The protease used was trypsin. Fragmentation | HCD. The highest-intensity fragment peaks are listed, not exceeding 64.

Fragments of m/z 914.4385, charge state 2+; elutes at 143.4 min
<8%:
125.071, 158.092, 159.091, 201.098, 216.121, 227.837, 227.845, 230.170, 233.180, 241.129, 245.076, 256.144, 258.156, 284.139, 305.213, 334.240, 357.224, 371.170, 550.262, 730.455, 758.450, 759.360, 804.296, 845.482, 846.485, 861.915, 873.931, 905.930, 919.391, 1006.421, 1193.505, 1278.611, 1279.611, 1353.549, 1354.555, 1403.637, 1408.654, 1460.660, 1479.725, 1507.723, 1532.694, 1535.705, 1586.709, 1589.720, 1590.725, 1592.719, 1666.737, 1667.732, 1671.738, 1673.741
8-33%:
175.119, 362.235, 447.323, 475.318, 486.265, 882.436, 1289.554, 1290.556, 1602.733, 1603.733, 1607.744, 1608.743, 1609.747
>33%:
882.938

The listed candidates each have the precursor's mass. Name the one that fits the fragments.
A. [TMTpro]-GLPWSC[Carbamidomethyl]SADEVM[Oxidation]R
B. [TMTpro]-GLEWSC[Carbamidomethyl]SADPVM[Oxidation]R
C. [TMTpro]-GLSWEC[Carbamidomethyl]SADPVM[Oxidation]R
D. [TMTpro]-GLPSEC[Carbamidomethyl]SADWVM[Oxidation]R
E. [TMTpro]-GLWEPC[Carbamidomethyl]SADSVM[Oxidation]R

The answer is A. How many b and y ions does each candidate match? 8 for A, 4 for B, 4 for C, 4 for D and 4 for E.

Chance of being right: 99%
Assigned peaks: 175.12: y_1; 550.26: y_4; 1353.55: y_11; 362.24: b_1; 475.32: b_2; 758.45: b_4; 845.48: b_5; 1278.61: b_9; 158.09: y_1-NH3; 258.16: y_2-CH4SO; 357.22: y_3-CH4SO; 486.27: y_4-CH4SO; 759.36: y_7-CH4SO; 919.39: y_8-CH4SO; 1006.42: y_9-CH4SO; 1289.55: y_11-CH4SO; 334.24: a_1; 447.32: a_2; 730.46: a_4; 882.44: precursor-CH4SO++; 905.93: precursor-NH3++; 371.17: int PWS; 159.09: Imm-W; 305.21: intact tag